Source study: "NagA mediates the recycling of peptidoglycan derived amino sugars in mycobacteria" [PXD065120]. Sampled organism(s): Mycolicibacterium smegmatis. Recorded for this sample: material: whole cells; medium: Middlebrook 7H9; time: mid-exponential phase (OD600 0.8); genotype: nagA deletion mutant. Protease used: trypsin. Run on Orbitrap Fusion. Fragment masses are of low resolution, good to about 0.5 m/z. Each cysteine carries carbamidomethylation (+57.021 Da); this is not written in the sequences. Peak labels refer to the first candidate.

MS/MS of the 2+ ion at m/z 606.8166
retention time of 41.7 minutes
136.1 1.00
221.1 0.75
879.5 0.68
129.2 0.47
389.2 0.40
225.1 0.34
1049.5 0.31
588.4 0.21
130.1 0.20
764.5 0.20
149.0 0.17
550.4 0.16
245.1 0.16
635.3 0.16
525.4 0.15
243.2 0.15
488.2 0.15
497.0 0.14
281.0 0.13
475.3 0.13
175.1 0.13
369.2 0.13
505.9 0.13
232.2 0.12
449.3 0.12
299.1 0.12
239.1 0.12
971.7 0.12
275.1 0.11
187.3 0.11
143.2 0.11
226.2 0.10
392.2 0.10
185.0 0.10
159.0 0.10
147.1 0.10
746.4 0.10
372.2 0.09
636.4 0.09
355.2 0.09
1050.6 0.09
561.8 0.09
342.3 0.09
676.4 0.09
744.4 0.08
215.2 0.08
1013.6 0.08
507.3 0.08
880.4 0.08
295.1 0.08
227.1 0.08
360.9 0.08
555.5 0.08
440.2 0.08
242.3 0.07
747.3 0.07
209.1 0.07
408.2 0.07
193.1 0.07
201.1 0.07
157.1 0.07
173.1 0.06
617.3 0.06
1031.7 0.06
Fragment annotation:
147.1	y1+
275.1	y2+
389.2	y3+
488.2	y4+
635.3	y5+
764.5	y6+
879.5	y7+
440.2	y7++
497.0	y8++
1049.5	y9+
221.1	b2+
449.3	b4+
129.2	y1-H2O+
372.2	y3-NH3+
617.3	y5-H2O+
746.4	y6-H2O+
1031.7	y9-H2O+
193.1	a2+
880.4	y7+ M+1
1050.6	y9+ M+1
Match: YGIDEFVNKK
Estimated probability: 99%
Modifications: none; Elemental formula: C56H85N13O17; Theoretical neutral mass: 1211.6186 Da; Matched intensity: 42%; Backbone bonds with an ion: 9 of 9; Order not shown by the fragments: none